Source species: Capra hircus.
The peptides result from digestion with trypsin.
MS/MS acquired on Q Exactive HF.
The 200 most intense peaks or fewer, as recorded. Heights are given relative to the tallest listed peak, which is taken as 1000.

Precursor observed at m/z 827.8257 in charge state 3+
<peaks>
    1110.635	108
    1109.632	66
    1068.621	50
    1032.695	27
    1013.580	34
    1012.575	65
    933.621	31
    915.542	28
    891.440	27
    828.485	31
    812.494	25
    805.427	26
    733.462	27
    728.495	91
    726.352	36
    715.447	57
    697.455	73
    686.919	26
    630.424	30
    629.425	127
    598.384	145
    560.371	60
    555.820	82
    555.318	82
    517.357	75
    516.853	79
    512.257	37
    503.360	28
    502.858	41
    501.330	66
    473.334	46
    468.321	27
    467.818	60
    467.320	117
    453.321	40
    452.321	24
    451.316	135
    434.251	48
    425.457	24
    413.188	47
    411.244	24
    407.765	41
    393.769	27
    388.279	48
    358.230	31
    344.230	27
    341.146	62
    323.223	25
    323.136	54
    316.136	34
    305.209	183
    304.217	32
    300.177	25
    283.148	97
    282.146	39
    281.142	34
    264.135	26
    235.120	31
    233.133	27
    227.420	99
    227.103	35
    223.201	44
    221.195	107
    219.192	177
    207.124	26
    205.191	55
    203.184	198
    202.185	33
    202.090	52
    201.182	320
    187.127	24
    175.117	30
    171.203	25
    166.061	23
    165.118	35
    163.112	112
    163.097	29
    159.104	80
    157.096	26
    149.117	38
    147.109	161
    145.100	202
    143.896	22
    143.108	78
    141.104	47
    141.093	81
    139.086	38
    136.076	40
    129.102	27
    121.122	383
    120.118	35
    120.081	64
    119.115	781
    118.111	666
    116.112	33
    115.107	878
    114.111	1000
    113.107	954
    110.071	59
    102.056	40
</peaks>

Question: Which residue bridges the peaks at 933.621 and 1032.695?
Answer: Subtraction gives 99.074, which matches the residue mass of valine (V) (99.068).

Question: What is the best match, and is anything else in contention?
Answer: [iTRAQ8plex]-PVK[iTRAQ8plex]VPENPPSMVFK[iTRAQ8plex] [99%]

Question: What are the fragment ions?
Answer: 451.316 y1, 598.384 y2, 697.455 y3, 1012.575 y6, 1109.632 y7, 555.318 y7 2+, 501.330 b2, 933.621 b3, 467.320 b3 2+, 1032.695 b4, 516.853 b4 2+, 686.919 b7 2+, 473.334 a2, 102.056 imm. E, 305.209 tag ion, 113.107 tag reporter, 114.111 tag reporter, 115.107 tag reporter, 116.112 tag reporter, 118.111 tag reporter, 119.115 tag reporter, 120.118 tag reporter, 121.122 tag reporter, 452.321 y1 isotope, 467.818 b3 2+ isotope, 468.321 b3 2+ 2nd isotope, 517.357 b4 2+ isotope, 555.820 y7 2+ isotope, 1013.580 y6 isotope